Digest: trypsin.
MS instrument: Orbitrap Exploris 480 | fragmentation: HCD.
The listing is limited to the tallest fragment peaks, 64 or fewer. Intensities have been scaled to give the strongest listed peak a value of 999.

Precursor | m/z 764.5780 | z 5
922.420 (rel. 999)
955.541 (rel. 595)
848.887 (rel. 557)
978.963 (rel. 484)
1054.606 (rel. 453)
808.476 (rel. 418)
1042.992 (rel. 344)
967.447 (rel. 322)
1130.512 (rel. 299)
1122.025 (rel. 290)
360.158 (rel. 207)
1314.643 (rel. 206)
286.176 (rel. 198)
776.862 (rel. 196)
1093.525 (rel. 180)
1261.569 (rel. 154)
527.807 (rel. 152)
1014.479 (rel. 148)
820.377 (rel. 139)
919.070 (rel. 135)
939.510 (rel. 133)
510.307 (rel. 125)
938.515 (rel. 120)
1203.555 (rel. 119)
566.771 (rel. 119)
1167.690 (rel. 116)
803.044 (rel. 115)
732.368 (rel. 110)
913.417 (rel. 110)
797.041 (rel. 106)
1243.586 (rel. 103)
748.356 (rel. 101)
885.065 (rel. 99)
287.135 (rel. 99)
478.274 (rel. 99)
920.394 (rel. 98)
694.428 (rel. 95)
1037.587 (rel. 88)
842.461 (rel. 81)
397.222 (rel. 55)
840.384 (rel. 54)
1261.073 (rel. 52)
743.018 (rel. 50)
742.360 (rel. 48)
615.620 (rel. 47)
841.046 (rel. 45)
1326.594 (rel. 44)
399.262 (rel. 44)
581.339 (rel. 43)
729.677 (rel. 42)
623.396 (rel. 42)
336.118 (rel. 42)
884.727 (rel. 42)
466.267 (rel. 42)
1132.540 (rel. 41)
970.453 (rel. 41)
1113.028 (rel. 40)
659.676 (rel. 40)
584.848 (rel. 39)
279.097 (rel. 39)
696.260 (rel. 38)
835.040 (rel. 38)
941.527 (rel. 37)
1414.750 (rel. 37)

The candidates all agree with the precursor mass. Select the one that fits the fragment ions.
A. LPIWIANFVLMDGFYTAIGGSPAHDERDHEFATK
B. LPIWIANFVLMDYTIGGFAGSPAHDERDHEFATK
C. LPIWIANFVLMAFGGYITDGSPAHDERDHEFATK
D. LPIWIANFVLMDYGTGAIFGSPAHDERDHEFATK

Option D: LPIWIANFVLMDYGTGAIFGSPAHDERDHEFATK.

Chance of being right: 98%
Peak annotations: [(279.097, "DY internal"), (287.135, "GTGA internal"), (336.118, "DYG internal"), (360.158, "LMD internal"), (397.222, "PIW internal"), (466.267, "y4"), (510.307, "b4"), (566.771, "y9(2+)"), (623.396, "b5"), (694.428, "b6"), (732.368, "y6"), (748.356, "y21(3+)"), (776.862, "y13(2+)"), (808.476, "b7"), (820.377, "y14(2+)"), (840.384, "y15-NH3(2+)"), (841.046, "y23(3+)"), (848.887, "y15(2+)"), (884.727, "y24(3+)"), (885.065, "y24(3+) 13C"), (913.417, "y16-H2O(2+)"), (922.420, "y16(2+)"), (938.515, "b8-NH3"), (939.510, "b8-NH3 13C"), (955.541, "b8"), (970.453, "y17-NH3(2+)"), (978.963, "y17(2+)"), (1014.479, "y18(2+)"), (1037.587, "b9-NH3"), (1042.992, "y19(2+)"), (1054.606, "b9"), (1093.525, "y20(2+)"), (1113.028, "y21-H2O(2+)"), (1122.025, "y21(2+)"), (1132.540, "y9"), (1167.690, "b10"), (1203.555, "y22(2+)"), (1261.073, "y23(2+)"), (1326.594, "y24(2+)")]